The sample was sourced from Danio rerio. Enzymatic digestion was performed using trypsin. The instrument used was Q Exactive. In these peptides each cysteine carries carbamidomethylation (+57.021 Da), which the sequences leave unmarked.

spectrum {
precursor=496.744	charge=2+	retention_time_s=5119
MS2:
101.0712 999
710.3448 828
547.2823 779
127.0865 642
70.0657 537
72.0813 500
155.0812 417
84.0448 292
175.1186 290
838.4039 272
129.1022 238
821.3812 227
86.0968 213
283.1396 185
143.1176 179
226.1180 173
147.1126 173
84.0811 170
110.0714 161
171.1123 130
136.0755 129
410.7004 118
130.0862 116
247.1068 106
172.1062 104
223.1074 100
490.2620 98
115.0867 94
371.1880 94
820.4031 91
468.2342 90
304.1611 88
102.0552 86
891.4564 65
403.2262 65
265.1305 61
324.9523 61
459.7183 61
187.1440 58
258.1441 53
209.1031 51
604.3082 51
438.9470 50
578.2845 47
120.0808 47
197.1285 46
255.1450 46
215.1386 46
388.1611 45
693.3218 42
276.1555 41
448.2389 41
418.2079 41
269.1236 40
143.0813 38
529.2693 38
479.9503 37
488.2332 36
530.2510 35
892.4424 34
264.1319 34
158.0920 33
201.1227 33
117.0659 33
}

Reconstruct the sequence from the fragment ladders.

The precursor ion at m/z 496.744 carries charge 2+, so its neutral mass is 991.473 Da.

For the y series, read from the C-terminus and start from water plus a proton (19.018):
y1 175.1186: +156.1008 = R
y2 304.1611: +129.0425 = E
y3 403.2262: +99.0651 = V
y4 490.2620: +87.0358 = S
y5 547.2823: +57.0203 = G
y6 710.3448: +163.0625 = Y
y7 838.4039: +128.0591 = Q
Beyond the last y ion, up to the whole peptide (MH+): 154.08 = a mass that would fit G + P

b series, read from the N-terminus, starting from a proton (1.007):
b2 155.0812: +154.0739 = a mass that would fit G + P
b3 283.1396: +128.0584 = Q

That gives {154.0739}QYGSVER; these steps do not settle the rest.

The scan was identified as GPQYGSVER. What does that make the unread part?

154.0739 = GP (calculated 154.074)
Its calculated mass is 991.472 Da, and the precursor gives 991.473.

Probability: 99%
Interpreted peaks: immonium Q at 101.0712; y6 at 710.3448; y5 at 547.2823; a2 at 127.0865; immonium P at 70.0657; immonium V at 72.0813; b2 at 155.0812; immonium E-H2O at 84.0448; y1 at 175.1186; y7 at 838.4039; y7-NH3 at 821.3812; b3 at 283.1396; internal-PQ at 226.1180; immonium Y at 136.0755; y7-H2O^2 at 410.7004; y4 at 490.2620; y8^2 at 468.2342; y2 at 304.1611; immonium E at 102.0552; y3 at 403.2262; b3-H2O at 265.1305; y8-NH3^2 at 459.7183; a3 at 255.1450; y6-NH3 at 693.3218; y5-H2O at 529.2693; prec-NH3^2 at 488.2332; y5-NH3 at 530.2510; y1-NH3 at 158.0920